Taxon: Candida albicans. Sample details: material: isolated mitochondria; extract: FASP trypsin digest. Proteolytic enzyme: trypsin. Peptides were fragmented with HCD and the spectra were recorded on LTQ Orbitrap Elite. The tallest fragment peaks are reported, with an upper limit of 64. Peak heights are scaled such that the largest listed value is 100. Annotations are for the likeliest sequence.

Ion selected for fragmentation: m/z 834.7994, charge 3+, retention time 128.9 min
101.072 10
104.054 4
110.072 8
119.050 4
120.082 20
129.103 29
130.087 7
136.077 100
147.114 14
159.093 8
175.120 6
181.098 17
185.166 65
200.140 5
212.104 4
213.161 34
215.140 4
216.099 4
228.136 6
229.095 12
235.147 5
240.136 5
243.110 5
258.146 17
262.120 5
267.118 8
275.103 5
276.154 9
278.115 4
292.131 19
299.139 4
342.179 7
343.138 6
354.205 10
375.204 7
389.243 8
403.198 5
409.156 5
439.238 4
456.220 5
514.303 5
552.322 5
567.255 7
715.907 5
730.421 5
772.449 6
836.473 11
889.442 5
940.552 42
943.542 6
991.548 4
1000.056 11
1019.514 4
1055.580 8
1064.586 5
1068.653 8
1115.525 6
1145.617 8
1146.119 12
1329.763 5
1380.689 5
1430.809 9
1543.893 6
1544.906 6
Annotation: y1 (147.11), y2 (276.15), y3 (389.24), y6 (730.42), y8 (940.55), y9 (1068.65), y11 (1329.76), y12 (1430.81), y12²⁺ (715.91), y13 (1543.89), y13²⁺ (772.45), y17²⁺ (1000.06), y19²⁺ (1145.62), b2 (213.16), y1-H2O (129.10), y1-NH3 (130.09), y2-H2O (258.15), y17-NH3²⁺ (991.55), y18-NH3²⁺ (1055.58), a2 (185.17), int NL-CO (200.14), int LT (215.14), int TN (216.10), int NL (228.14), int NN (229.10), int QN (243.11), int NF (262.12), int YQ (292.13), int NNL (342.18), int NNN (343.14), int NNNL (456.22), imm Q (101.07), imm F (120.08), imm Y (136.08), y19²⁺+i (1146.12), y13+i (1544.91)
Putative peptide: LVYQNNNLLTNFKPINNLIEK (0.99)
Modifications: none
Formula: C114H184N30O33
Backbone bonds with an ion: 11 of 20
Protein match: V-type proton ATPase subunit H (VMA13, A0A1D8PSX0)
Location: 195-215
Observed mass: 2501.376 Da
Residues the ladder does not order: L1-V2, Y3-Q4, N5-L8, N11-F12, P14-I15, N16-L18